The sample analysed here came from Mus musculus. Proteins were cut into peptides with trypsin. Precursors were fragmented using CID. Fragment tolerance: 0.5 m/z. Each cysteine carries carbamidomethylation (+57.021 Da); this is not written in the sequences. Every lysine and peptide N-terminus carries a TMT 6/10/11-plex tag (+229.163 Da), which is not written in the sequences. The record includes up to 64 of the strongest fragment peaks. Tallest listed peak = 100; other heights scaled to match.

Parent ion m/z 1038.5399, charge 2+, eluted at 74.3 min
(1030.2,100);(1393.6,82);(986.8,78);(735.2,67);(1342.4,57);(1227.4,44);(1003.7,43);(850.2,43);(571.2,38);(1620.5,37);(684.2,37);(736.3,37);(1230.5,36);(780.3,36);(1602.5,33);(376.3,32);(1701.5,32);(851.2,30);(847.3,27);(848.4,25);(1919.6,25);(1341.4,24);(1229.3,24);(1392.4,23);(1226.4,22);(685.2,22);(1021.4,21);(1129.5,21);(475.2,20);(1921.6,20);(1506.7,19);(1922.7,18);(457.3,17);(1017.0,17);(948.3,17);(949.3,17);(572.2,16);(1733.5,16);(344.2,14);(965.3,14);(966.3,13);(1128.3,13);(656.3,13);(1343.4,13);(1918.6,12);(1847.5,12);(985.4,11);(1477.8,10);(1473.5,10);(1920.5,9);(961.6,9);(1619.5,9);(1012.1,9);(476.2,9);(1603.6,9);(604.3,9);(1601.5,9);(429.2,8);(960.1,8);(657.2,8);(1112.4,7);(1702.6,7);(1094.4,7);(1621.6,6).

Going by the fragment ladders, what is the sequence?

The 2+ precursor ion, m/z 1038.5399, has neutral mass 2075.065 Da.

Here is the y series, read from the C-terminus and starting from water plus a proton (19.018):
y2 475.2: +456.2 = a gap that may be K(+229.16) + V (this step gives no order)
y3 604.3: +129.1 = E
y4 735.2: +130.9 = M
y5 850.2: +115.0 = D
y6 965.3: +115.1 = D
y7 1128.3: +163.0 = Y
y8 1229.3: +101.0 = T
y9 1392.4: +163.1 = Y
y11 1619.5: +227.1 = a gap that may be A + R, or L/I + N, or Q + V (this step gives no order)
Gap between the last y ion and the whole peptide (MH+): 456.6 = a gap that may be A + R, or L/I + N, or Q + V, after taking off the terminal +229.16 (this step gives no order)

b ions, from the N-terminus, starting at a proton (1.007):
b1 344.2: +343.2 = N with the terminal +229.16
b3 571.2: +227.0 = a gap that may be A + R, or L/I + N, or Q + V (this step gives no order)
b4 684.2: +113.0 = L/I
b5 847.3: +163.1 = Y
b? 1226.4: +379.1 = an unread stretch
b? 1341.4: +115.0 = D
b? 1601.5: +260.1 = a gap that may be E + M, or F + L/I, or L/I + M(+15.99), or P + Y (this step gives no order)
Delta mass, final b ion to full peptide (MH+ minus water): 456.6 = a gap that may be K(+229.16) + V (this step gives no order)

Between the cleavages of b 344.2 and y 1619.5, by the precursor mass: 113.4 = L/I
Between the cleavages of b 571.2 and y 1619.5, by the precursor mass: 113.6 = N

What the steps support is NLNLYTYDDME[456.2 Da]; they leave the rest open. Any L could be I.

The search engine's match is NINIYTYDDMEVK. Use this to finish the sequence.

456.2: VK(tmt), 456.326 by calculation
Whole peptide: calculated 2075.065 Da, measured 2075.065.

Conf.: 99%
Labelled peaks: b1 (344.2); a2 (429.2); b2 or y2-H2O (457.3); y2 (475.2); y2 isotope (476.2); b3 (571.2); b3 isotope (572.2); y3 (604.3); a4 (656.3); b4 (684.2); y4 (735.2); y4 isotope (736.3); b5 (847.3); y5 (850.2); y5 isotope (851.2); b6 or y6-NH3 (948.3); y6 (965.3); precursor-NH3^2 (1030.2); b7-NH3 (1094.4); y7 (1128.3); b8 (1226.4); y8 (1229.3); b9 (1341.4); y9 (1392.4); b11 (1601.5); y11-NH3 (1602.5); y11-NH3 isotope (1603.6); y11 (1619.5)